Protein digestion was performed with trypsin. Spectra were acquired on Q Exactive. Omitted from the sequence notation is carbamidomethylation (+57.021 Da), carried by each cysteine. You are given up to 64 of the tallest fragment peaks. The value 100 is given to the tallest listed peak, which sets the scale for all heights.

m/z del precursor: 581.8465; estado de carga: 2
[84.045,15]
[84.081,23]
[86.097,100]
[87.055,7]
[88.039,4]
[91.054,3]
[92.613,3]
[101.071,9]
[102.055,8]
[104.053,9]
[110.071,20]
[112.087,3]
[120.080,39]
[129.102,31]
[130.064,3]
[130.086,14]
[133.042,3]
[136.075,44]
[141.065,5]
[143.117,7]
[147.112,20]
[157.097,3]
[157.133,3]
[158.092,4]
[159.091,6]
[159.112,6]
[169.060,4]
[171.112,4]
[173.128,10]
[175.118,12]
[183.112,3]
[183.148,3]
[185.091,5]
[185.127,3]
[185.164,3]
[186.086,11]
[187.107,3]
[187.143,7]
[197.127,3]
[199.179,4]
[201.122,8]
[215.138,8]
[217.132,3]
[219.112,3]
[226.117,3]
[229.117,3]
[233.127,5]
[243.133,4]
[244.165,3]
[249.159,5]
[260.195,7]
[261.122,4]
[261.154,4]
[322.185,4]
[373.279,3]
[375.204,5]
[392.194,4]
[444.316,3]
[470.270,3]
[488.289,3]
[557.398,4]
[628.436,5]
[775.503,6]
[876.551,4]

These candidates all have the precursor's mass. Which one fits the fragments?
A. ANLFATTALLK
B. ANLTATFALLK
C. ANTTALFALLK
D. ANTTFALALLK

Selected: D, ANTTFALALLK. Ion matches (b and y): 5 for A, 5 for B, 7 for C and 9 for D.

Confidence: 99%
Fragment ions: 84.081 is K-NH3 immonium; 86.097 is L/I immonium; 87.055 is N immonium; 120.080 is F immonium; 129.102 is y1-H2O; 130.086 is y1-NH3; 147.112 is y1; 158.092 is a2; 169.060 is b2-NH3; 186.086 is b2; 260.195 is y2; 373.279 is y3; 444.316 is y4; 557.398 is y5; 628.436 is y6; 775.503 is y7; 876.551 is y8